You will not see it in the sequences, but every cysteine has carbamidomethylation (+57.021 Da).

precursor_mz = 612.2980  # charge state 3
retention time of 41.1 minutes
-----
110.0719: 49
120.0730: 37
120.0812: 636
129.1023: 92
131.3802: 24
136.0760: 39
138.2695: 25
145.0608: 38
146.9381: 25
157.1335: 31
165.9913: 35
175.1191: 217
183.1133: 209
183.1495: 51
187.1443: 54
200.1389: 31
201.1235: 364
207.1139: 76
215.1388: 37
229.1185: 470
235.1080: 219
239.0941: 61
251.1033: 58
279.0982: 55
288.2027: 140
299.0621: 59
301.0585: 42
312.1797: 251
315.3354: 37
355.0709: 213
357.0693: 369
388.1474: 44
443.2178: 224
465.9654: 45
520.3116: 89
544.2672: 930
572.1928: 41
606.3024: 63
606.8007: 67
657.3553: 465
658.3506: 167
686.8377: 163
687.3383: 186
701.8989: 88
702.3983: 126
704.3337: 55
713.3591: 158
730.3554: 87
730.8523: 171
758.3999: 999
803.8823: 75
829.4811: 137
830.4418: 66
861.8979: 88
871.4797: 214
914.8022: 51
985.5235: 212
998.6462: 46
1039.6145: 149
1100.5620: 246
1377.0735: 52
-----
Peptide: IDFSGSQDNLTITMHR
P(correct): 0.99
Also possible: none close
Modifications: none; Formula: C77H123N23O27S; Protein match: T-cell antigen CD7 (CD7, P09564); Location: 88-103; Species: Homo sapiens; Observed mass: 1833.872 Da
Fragment matches: 175.1191 -> y1 | 312.1797 -> y2 | 443.2178 -> y3 | 544.2672 -> y4 | 657.3553 -> y5 | 758.3999 -> y6 | 871.4797 -> y7 | 985.5235 -> y8 | 1100.5620 -> y9 | 686.8377 -> y12²⁺ | 730.3554 -> y13²⁺ | 803.8823 -> y14²⁺ | 229.1185 -> b2 | 201.1235 -> a2 | 606.3024 -> precursor-H2O³⁺ | 145.0608 -> internal-SG | 187.1443 -> internal-LT-CO | 207.1139 -> internal-FS-CO | 215.1388 -> internal-LT | 235.1080 -> internal-FS | 388.1474 -> internal-GSQD | 110.0719 -> immonium H | 120.0812 -> immonium F | 687.3383 -> y12²⁺ iso1

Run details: Sample: Homo sapiens. The peptides result from digestion with trypsin. Fragmentation: HCD.